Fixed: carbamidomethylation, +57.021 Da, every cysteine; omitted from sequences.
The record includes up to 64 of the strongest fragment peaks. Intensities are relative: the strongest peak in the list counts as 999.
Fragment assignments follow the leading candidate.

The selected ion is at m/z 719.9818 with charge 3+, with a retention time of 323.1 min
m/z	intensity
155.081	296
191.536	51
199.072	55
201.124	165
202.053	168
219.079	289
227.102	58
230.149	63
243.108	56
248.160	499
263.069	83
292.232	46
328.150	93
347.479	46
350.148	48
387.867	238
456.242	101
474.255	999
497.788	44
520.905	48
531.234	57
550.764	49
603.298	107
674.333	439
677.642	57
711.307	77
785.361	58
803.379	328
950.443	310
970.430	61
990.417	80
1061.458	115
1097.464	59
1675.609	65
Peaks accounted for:
b2-CH4SO	155.081
b2	219.079
internal EP	227.102
y2-H2O	230.149
internal NQ	243.108
y2	248.160
internal DM[Oxidation]	263.069
internal PET	328.150
y4-H2O	456.242
y4	474.255
b9 2+	531.234
y5	603.298
y6	674.333
y7-H2O	785.361
y7	803.379
y8	950.443
y16 2+	970.430
b9	1061.458
Leading candidate: AM[Oxidation]NQEKDLDM[Oxidation]FEAEPETK
Confidence: 90%
Calculated mass: 2156.9242 Da
Explained intensity: 76%
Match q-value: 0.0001
Protein match: Retinol dehydrogenase 8 (TRIADDRAFT_63470, B3RJC7)
Residues: 196-213

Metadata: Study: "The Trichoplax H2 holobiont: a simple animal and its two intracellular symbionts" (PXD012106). The biological source of the sample is Trichoplax sp. H2. Experimental condition: material: whole animals. enzyme=trypsin. MS instrument: Q Exactive | fragmentation: HCD.